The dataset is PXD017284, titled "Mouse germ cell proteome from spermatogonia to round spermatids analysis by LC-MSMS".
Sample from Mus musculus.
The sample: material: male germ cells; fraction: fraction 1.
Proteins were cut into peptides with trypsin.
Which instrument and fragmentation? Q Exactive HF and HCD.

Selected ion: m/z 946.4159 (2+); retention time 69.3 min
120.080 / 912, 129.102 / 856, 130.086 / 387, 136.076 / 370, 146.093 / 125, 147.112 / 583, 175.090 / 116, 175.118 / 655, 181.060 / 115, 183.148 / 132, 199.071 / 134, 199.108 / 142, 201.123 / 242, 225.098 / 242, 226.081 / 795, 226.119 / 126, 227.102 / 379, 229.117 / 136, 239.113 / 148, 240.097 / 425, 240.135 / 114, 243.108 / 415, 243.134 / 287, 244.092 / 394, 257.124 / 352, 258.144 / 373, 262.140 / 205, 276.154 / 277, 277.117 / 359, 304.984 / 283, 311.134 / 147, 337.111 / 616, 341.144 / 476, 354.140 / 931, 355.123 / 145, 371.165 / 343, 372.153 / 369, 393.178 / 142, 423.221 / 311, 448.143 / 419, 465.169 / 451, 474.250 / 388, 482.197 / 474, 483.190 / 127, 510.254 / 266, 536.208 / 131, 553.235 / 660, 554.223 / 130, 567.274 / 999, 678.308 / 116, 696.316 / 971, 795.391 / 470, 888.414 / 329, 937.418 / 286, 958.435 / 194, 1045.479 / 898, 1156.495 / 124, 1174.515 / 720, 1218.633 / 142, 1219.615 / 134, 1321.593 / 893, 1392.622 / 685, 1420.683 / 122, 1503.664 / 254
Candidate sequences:
#1 ENQQAFESYVEGSFEK	confident, 99%
Modifications: none
Formula: C83H118N20O31
Cleavages seen: 14 of 15
Protein: UDP-N-acetylglucosamine transferase subunit ALG13 (Alg13, Q9D8C3)
Location: 265-280
Fragment matches: 147.112 = y(1), 276.154 = y(2), 423.221 = y(3), 510.254 = y(4), 567.274 = y(5), 696.316 = y(6), 795.391 = y(7), 958.435 = y(8), 1045.479 = y(9), 1174.515 = y(10), 1321.593 = y(11), 1392.622 = y(12), 244.092 = b(2), 372.153 = b(3), 129.102 = y(1)-H2O, 130.086 = y(1)-NH3, 258.144 = y(2)-H2O, 678.308 = y(6)-H2O, 1156.495 = y(10)-H2O, 1503.664 = y(13)-NH3, 226.081 = b(2)-H2O, 354.140 = b(3)-H2O, 355.123 = b(3)-NH3, 482.197 = b(4)-H2O, 553.235 = b(5)-H2O, 554.223 = b(5)-NH3, 937.418 = precursor-H2O(2+), 201.123 = int. VE-CO, 229.117 = int. VE, 243.108 = int. NQ, 257.124 = int. QQ, 277.117 = int. FE, 371.165 = int. NQQ, 120.080 = imm F, 136.076 = imm Y